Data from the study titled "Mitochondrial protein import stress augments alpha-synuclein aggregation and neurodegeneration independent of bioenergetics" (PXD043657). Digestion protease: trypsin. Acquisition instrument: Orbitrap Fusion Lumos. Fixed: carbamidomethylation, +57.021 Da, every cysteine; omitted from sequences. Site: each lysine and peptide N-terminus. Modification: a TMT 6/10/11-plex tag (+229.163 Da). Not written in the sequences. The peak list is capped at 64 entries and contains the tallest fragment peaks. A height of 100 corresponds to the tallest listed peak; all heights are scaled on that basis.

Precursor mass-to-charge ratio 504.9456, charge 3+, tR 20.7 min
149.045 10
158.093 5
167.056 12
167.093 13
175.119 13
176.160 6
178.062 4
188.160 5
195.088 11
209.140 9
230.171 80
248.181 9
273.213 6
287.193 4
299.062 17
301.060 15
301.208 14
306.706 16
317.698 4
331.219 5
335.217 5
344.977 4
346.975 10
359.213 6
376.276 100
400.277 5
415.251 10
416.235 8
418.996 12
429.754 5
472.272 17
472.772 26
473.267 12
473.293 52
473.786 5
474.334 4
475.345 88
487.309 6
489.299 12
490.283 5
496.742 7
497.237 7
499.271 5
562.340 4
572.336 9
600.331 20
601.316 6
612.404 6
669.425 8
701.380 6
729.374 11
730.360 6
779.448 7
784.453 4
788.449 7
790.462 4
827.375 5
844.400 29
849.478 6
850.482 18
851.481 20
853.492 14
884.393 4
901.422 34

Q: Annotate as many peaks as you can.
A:
  376.276 y(1)
  475.345 y(2)
  612.404 y(3)
  306.706 y(3)^2+
  669.425 y(4)
  335.217 y(4)^2+
  784.453 y(5)
  301.208 b(1)
  415.251 b(2)
  472.272 b(3)
  600.331 b(4)
  729.374 b(5)
  844.400 b(6)
  901.422 b(7)
  827.375 b(6)-17
  884.393 b(7)-17
  273.213 a(1)
  572.336 a(4)
  701.380 a(5)
  499.271 precursor-17^3+
  167.093 int(GH-28)
  195.088 int(GH)
  230.171 tag ion

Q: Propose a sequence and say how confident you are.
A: ANGQEN[Deamidated]GHVK [99%]

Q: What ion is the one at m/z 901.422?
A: What appears at m/z 901.422 is b(7), namely the first 7 residues (ANGQENG), charge 1+.

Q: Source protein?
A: Myristoylated alanine-rich C-kinase substrate (Marcks, P26645), residues 31 to 40.